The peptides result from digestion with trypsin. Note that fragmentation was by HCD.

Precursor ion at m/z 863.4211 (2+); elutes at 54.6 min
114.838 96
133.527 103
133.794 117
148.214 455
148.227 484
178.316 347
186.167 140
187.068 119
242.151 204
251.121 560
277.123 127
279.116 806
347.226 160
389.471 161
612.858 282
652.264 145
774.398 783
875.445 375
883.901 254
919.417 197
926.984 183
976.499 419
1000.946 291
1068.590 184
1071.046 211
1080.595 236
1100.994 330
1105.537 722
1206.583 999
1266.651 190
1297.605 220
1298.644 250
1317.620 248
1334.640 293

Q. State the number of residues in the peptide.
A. Residue count: 15.

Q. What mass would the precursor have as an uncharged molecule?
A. The calculation (m/z − 1.00728) × 2 returns 1724.828 Da.

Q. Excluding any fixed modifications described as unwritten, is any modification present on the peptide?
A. No, there is none to report.

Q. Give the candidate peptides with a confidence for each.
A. MFIQTETTPNTDSLK - almost certain

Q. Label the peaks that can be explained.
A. y3 = 347.23, y7 = 774.40, y8 = 875.45, y9 = 976.50, y10 = 1105.54, y11 = 1206.58, y12 = 1334.64, b2 = 279.12, y12-NH3 = 1317.62, a2 = 251.12, internal-IQ = 242.15

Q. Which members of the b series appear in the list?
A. b2.